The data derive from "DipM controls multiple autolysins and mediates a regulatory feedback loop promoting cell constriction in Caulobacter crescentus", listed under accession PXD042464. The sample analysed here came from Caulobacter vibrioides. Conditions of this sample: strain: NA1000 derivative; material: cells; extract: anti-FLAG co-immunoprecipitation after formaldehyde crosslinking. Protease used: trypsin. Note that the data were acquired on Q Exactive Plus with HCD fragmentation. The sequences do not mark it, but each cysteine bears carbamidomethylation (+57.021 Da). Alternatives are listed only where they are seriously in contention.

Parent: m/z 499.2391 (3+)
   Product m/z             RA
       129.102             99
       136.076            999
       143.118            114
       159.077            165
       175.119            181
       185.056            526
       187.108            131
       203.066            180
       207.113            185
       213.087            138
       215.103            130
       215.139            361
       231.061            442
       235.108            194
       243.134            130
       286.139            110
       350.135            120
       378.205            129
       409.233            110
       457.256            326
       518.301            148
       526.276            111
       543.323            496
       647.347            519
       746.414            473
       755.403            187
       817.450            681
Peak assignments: y(1) +R = 175.119 | y(4) +SQK = 518.301 | y(5) +E = 647.347 | y(6) +V = 746.414 | y(7) +A = 817.450 | y(7)(2+) = 409.233 | y(9)(2+) +AY = 526.276 | b(2) +DD = 231.061 | a(2) = 203.066 | int DV-28 = 187.108 | int AY-28 = 207.113 | int DV = 215.103 | int AY = 235.108 | int VDA = 286.139 | int DAY = 350.135 | imm. Y = 136.076
Candidates:
* DDVDAYAVESQKR: 99%
Mods: none | Calculated mass: 1494.6951 Da | Bonds covered: 7 of 12 | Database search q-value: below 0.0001 | Precursor neutral mass: 1494.695 Da